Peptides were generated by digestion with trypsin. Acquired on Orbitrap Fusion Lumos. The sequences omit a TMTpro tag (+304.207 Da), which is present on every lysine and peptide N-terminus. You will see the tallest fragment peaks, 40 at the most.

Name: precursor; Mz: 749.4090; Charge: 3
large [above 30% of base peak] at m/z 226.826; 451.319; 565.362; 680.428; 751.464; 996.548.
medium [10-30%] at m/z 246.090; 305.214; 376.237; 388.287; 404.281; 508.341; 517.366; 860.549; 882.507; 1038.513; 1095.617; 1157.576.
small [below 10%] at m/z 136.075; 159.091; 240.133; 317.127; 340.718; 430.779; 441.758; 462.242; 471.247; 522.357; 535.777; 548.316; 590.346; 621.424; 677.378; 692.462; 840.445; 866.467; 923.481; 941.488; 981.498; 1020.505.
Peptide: VLYAMNVLGN(+0.98)DWNK, 99%
PTMs: deamidation on N10; Molecular formula: C90[13C]14H162N20[15N]4O28S; Monoisotopic mass: 2245.2062 Da; Error: -0.5 ppm; Backbone bonds with an ion: 12 of 13
Peak annotations: 451.319 = y1, 565.362 = y2, 866.467 = y4, 981.498 = y5, 1038.513 = y6, 404.281 = b1, 517.366 = b2, 680.428 = b3, 751.464 = b4, 882.507 = b5, 996.548 = b6, 1095.617 = b7, 1020.505 = y6-18, 246.090 = int(MN), 317.127 = int(AMN), 136.075 = Imm-Y, 159.091 = Imm-W, 305.214 = tag ion